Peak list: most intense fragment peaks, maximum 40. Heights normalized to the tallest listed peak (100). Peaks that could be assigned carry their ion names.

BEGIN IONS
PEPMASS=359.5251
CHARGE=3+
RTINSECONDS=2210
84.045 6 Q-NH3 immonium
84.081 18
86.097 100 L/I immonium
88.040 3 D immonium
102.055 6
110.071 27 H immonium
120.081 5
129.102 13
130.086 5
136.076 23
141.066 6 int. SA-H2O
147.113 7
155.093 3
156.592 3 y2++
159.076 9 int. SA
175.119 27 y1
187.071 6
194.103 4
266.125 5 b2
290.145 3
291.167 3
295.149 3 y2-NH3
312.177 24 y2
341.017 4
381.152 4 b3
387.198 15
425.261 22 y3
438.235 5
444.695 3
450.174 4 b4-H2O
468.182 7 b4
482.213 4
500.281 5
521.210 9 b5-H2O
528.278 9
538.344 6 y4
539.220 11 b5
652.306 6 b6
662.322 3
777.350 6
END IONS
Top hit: HQDSALIHR
Probability correct: 99%
Modified residues: none
Molecular formula: C45H73N17O14
Precursor mass error: +1.1 ppm
Share of listed intensity explained: 66%
Bond coverage: 7 of 8
Observed mass: 1075.553 Da
Order not fixed by the main ion series: H1-Q2
Likely interfering peptide: LGEDSHFGSK, 3+, precursor 359.51. Ions: y1 147.113, y3 291.167, y4 438.235, y6 662.322, y7 777.350

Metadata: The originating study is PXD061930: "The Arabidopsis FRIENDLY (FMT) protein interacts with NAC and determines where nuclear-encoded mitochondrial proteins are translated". The biological material was derived from Arabidopsis thaliana. Conditions of this sample: material: seedlings; time: 8 days growth, 6 h biotin labelling; medium: liquid medium; extract: streptavidin-purified biotinylated proteins, on-bead trypsin digest. The digesting enzyme was trypsin. Instrument = Q Exactive Plus.